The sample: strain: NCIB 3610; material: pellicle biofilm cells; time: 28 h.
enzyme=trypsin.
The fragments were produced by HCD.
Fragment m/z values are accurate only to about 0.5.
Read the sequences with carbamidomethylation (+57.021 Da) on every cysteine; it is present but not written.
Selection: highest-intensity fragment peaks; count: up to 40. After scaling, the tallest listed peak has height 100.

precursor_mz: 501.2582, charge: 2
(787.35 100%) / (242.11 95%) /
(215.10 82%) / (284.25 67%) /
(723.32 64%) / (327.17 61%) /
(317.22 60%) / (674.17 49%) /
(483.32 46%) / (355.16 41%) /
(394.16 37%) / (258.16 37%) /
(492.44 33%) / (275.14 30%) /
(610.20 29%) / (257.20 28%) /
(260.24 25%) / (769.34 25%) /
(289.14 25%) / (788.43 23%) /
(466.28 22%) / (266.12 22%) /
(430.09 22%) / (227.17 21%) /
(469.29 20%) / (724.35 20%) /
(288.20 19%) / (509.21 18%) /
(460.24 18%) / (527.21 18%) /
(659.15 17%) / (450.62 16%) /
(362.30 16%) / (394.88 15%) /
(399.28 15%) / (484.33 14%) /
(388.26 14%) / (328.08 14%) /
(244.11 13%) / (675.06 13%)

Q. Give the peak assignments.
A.
| m/z | ion |
|---|---|
| 284.25 | y(2) |
| 399.28 | y(3) |
| 527.21 | y(4) |
| 674.17 | y(5) |
| 787.35 | y(6) |
| 394.16 | y(6)^2 |
| 215.10 | b(2) |
| 266.12 | y(2)-H2O |
| 509.21 | y(4)-H2O |
| 769.34 | y(6)-H2O |
| 492.44 | precursor-H2O^2 |
| 675.06 | y(5) isotope |
| 788.43 | y(6) isotope |

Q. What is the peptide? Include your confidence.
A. TLLM(ox)QDHK (confidence 0.99)

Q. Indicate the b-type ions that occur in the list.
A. b2.